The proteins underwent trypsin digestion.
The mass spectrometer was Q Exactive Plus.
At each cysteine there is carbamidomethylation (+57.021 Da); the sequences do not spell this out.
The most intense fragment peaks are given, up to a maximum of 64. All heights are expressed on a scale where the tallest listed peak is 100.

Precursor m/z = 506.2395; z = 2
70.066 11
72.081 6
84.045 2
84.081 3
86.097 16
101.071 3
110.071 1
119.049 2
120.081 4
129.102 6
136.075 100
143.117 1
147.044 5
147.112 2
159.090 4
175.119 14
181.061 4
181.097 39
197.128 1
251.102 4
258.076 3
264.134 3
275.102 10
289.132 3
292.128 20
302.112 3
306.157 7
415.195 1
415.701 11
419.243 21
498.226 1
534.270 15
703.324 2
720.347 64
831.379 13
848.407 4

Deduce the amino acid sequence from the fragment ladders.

The precursor m/z of 506.2395 at charge 2+ translates to a neutral mass of 1010.464 Da.

The y-ion series, read from the C-terminus, with a start of 19.018 (water plus a proton):
y1 175.119: +156.101 = R
y2 306.157: +131.038 = M
y3 419.243: +113.086 = L/I
y4 534.270: +115.027 = D
y5 720.347: +186.077 = W
y6 848.407: +128.060 = Q
MH+ exceeds the last y ion by 163.06, corresponding to Y

Spectrum assigned to YQWDIMR (calc. 1010.464 Da). The mass differences alone cannot distinguish L from I.

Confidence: 0.99
Peak identities:
m/z 136.075: imm. Y
m/z 720.347: y5
m/z 419.243: y3
m/z 292.128: b2
m/z 86.097: imm. L/I
m/z 534.270: y4
m/z 175.119: y1
m/z 831.379: y6-NH3
m/z 415.701: y6-H2O^2+
m/z 275.102: b2-NH3
m/z 306.157: y2
m/z 848.407: y6
m/z 159.090: imm. W
m/z 289.132: y2-NH3
m/z 302.112: int(WD)
m/z 264.134: a2
m/z 101.071: imm. Q
m/z 703.324: y5-NH3
m/z 84.045: imm. Q-NH3
m/z 415.195: int(WDI)